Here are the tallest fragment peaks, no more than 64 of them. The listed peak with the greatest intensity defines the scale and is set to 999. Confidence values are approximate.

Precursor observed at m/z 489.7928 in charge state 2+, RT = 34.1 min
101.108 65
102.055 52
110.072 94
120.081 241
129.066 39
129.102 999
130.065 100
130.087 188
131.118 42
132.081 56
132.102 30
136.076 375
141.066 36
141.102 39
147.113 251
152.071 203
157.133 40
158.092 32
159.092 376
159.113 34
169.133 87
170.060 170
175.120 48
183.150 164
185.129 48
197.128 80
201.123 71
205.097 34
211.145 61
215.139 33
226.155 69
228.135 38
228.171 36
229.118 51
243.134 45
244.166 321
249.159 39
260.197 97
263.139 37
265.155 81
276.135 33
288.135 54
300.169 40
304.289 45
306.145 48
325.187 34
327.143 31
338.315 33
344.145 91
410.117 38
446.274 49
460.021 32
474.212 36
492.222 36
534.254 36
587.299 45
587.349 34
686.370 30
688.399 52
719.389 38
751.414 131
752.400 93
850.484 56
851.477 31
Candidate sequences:
* KVFGTWLK (confidence 0.99)
Mods: none; Formula: C49H75N11O10; Calculated monoisotopic mass: 977.5698 Da; Error: +1.2 ppm; Share of listed intensity explained: 45%; Bonds covered: 5 of 7; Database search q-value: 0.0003; Precursor neutral mass: 977.571 Da
Fragment assignments:
* 101.11 = a1
* 120.08 = imm. F
* 129.10 = y1-H2O
* 130.09 = y1-NH3
* 147.11 = y1
* 159.09 = imm. W
* 211.15 = b2-NH3
* 228.17 = b2
* 260.20 = y2
* 288.14 = int FGT-H2O
* 306.15 = int FGT
* 446.27 = y3
* 492.22 = int FGTW
* 719.39 = b6
* 751.41 = y6
* 850.48 = y7

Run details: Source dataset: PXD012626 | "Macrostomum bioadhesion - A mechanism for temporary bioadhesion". Sample origin: Macrostomum lignano. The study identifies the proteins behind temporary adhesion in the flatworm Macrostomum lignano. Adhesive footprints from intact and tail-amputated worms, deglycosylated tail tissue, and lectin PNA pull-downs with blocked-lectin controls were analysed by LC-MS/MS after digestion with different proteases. Sample details: strain: DV1. The digesting enzyme was trypsin. Mass spectrometer Q Exactive, fragmentation HCD.